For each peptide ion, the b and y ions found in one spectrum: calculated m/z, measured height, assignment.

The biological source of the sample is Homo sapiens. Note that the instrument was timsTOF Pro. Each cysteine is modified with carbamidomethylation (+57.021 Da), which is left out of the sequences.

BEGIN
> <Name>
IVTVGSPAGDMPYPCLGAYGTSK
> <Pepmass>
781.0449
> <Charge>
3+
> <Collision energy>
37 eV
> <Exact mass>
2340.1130
Mz 314.207 Int 41 [b(3)]
Mz 392.214 Int 24 [y(4)]
Mz 470.297 Int 46 [b(5)]
Mz 527.255 Int 56 [y(10)++]
Mz 555.277 Int 39 [y(5)]
Mz 557.329 Int 41 [b(6)]
Mz 608.787 Int 41 [y(11)++]
Mz 626.314 Int 35 [y(6)]
Mz 657.313 Int 49 [y(12)++]
Mz 683.336 Int 46 [y(7)]
Mz 796.420 Int 55 [y(8)]
Mz 808.858 Int 100 [y(15)++]
Mz 897.468 Int 47 [b(10)]
Mz 956.451 Int 29 [y(9)]
Mz 1028.508 Int 26 [b(11)]
Mz 1053.503 Int 33 [y(10)]
Mz 1064.988 Int 49 [y(21)++]
Mz 1288.624 Int 30 [b(13)]
END

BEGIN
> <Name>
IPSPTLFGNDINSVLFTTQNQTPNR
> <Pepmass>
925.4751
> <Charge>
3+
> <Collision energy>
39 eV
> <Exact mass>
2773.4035
Mz 386.215 Int 100 [y(3)]
Mz 487.262 Int 57 [y(4)]
Mz 496.277 Int 71 [b(5)]
Mz 603.797 Int 77 [y(10)++]
Mz 609.361 Int 43 [b(6)]
Mz 615.321 Int 91 [y(5)]
Mz 660.339 Int 96 [y(11)++]
Mz 729.364 Int 81 [y(6)]
Mz 756.429 Int 43 [b(7)]
Mz 810.410 Int 90 [y(14)++]
Mz 813.451 Int 30 [b(8)]
Mz 857.422 Int 50 [y(7)]
Mz 958.470 Int 37 [y(8)]
Mz 1042.520 Int 62 [b(10)]
Mz 1059.518 Int 38 [y(9)]
Mz 1155.604 Int 49 [b(11)]
Mz 1206.586 Int 40 [y(10)]
Mz 1239.125 Int 73 [y(22)++]
Mz 1319.670 Int 51 [y(11)]
Mz 1356.679 Int 57 [b(13)]
Mz 1455.748 Int 17 [b(14)]
END

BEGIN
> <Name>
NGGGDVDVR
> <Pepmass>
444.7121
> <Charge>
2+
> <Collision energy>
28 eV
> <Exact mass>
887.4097
Mz 274.187 Int 41 [y(2)]
Mz 389.214 Int 41 [y(3)]
Mz 488.283 Int 47 [y(4)]
Mz 603.310 Int 27 [y(5)]
Mz 660.331 Int 100 [y(6)]
Mz 717.353 Int 37 [y(7)]
Mz 774.374 Int 40 [y(8)]
END